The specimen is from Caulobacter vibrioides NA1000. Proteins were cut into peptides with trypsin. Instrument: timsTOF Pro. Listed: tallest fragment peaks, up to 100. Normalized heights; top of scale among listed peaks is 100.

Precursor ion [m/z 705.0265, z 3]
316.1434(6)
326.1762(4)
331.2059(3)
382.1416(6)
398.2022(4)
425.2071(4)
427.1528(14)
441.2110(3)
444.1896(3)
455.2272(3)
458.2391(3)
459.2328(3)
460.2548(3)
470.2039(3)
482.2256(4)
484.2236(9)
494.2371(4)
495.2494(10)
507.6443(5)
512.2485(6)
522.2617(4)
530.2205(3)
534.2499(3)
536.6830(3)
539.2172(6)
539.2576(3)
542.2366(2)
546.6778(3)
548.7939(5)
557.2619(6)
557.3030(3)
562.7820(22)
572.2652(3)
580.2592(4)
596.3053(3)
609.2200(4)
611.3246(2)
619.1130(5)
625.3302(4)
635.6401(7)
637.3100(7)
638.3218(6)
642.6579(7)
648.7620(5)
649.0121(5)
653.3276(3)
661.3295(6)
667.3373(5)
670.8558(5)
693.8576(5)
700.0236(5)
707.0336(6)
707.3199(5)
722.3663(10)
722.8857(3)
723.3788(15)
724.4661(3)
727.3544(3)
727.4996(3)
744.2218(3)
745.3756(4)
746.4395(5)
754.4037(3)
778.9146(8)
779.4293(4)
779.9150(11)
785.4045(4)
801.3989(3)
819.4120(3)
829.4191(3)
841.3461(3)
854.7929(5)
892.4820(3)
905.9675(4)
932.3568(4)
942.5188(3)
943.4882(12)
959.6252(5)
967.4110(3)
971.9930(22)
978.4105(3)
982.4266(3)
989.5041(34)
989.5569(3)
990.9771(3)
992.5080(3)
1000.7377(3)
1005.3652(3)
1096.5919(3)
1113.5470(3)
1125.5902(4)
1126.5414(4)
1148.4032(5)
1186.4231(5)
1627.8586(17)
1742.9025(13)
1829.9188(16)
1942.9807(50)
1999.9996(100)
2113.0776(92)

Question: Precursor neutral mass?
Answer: It comes to 2112.058 Da, via (m/z − 1.00728) × 3.

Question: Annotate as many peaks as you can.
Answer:
y3: 331.21
y4: 460.25
y7: 745.38
y9: 989.50
y9++: 495.25
y11++: 637.31
y12++: 693.86
y13++: 722.37
y14++: 778.91
y15: 1627.86
y18++: 943.49
y19: 1942.98
y19++: 971.99
y20: 2000.00
y20+++: 667.34
b7: 557.26
b13++: 611.32
y17-H2O++: 905.97
b7-H2O: 539.26
b8-NH3: 653.33
prec: 2113.08

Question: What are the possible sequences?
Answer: IGGGSNAIGLFHPFLGDEGVR (0.99)